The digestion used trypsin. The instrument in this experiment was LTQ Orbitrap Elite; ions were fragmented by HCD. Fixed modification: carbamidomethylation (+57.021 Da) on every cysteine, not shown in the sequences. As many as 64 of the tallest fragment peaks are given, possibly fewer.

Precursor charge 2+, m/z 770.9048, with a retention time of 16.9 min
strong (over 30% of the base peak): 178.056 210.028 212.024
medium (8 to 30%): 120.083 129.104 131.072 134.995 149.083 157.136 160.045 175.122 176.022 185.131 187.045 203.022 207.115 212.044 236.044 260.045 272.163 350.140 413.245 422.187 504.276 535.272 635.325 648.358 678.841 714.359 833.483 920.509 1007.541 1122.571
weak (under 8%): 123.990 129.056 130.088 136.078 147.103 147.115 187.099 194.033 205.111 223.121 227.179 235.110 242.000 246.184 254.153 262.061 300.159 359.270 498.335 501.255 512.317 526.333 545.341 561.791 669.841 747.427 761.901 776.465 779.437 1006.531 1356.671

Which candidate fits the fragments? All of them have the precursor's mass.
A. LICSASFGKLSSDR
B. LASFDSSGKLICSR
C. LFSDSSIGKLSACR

B, sequence LASFDSSGKLICSR.

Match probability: 90%
Ions assigned: 120.083 imm(F); 157.136 a2; 175.122 y1; 185.131 b2; 254.153 b3-H2O; 272.163 b3; 350.140 SFD internal; 422.187 y3; 504.276 y9++; 535.272 y4; 561.791 y10++; 635.325 y11++; 648.358 y5; 669.841 y12-H2O++; 678.841 y12++; 714.359 y13++; 761.901 prec-H2O++; 833.483 y7; 920.509 y8; 1006.531 b10; 1007.541 y9; 1122.571 y10; 1356.671 y12